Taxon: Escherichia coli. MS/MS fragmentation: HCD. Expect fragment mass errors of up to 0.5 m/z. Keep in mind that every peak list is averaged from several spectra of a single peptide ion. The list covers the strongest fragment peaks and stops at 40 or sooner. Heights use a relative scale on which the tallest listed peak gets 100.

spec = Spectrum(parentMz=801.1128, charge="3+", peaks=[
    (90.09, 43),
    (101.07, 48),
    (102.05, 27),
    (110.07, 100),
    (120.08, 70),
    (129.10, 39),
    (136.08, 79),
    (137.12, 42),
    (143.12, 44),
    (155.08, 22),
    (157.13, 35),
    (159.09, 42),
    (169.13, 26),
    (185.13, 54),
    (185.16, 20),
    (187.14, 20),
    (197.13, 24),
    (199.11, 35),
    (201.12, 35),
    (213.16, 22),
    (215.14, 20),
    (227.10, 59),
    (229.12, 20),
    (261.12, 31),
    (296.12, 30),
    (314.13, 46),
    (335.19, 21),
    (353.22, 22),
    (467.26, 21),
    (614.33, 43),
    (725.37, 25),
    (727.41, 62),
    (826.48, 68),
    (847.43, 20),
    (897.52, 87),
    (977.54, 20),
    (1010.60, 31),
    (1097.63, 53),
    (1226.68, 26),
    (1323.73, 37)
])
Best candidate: NGNILAK(cr)VAAPESLAVLFNPAR(cr)
Probability: 45%
Fragment matches: 314.13 y2; 296.12 y2-18; 155.08 b2-17; 120.08 F immonium